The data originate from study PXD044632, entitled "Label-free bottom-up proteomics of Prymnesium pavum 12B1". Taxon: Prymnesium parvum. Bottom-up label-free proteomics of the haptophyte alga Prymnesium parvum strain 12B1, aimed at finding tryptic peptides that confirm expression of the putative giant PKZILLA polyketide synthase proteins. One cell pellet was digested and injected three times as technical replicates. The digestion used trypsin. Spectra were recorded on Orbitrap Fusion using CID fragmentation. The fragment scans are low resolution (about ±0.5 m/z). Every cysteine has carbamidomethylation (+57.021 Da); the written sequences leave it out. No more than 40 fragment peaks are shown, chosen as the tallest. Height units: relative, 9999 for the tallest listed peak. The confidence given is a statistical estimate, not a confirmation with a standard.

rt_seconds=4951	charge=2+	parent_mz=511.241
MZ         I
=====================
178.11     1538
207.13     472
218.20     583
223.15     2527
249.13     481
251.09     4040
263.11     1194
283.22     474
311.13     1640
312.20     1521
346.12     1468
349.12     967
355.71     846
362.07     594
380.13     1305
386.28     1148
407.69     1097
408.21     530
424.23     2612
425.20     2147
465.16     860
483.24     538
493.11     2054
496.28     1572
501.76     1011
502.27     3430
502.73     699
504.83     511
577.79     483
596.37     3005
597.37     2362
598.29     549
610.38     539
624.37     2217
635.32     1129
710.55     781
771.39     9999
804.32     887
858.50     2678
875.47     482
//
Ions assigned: 218.20 [y2], 223.15 [a2], 249.13 [y4^2], 251.09 [b2], 349.12 [y3], 380.13 [b3-H2O], 386.28 [y6^2], 496.28 [y4], 502.27 [precursor-H2O^2], 624.37 [y5], 771.39 [y6], 804.32 [b6], 858.50 [y7], 875.47 [b7]
Top hit: YSFQFMAK
Estimated probability: 99%
Modifications: none | Share of listed intensity explained: 51% | Bond coverage: 7 of 7 | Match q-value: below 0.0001